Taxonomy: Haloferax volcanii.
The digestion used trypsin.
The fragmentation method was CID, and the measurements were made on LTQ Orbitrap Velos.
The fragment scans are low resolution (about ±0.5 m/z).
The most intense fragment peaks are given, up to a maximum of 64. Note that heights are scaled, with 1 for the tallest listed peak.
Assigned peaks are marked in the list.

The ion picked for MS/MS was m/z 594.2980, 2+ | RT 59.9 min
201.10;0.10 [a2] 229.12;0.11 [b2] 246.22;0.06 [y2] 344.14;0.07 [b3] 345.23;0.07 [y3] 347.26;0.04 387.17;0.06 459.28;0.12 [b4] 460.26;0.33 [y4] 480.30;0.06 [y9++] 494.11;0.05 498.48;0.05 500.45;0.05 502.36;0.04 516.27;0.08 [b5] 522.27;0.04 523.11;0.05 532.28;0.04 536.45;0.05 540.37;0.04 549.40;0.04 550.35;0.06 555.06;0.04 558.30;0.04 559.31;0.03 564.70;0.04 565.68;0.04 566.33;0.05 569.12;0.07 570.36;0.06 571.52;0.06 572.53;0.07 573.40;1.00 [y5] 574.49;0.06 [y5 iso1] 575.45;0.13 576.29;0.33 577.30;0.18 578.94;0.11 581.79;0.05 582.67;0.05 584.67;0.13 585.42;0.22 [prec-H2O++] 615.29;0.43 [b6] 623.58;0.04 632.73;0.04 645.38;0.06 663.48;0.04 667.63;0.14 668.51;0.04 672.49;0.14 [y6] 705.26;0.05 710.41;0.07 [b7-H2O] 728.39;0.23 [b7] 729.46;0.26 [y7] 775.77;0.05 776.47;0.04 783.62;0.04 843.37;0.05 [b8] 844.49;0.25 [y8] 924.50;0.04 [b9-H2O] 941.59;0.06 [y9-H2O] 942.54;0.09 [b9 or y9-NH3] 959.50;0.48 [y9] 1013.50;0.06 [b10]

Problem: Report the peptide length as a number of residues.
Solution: 11 residues in total.

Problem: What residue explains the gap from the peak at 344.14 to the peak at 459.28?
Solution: Between the peaks lies a gap of 115.14, matching aspartate (D), for which the residue mass is 115.03.

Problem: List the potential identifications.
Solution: DLDDGVLDVAR (very high)

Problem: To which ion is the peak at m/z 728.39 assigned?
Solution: That peak, m/z 728.39, is b7: the first 7 residues (DLDDGVL), charge 1+.

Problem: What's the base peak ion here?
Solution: m/z 573.40 is due to y5, that is, the last 5 residues (LDVAR), charge 1+.

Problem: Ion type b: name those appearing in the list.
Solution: b2, b3, b4, b5, b6, b7, b8 and b10.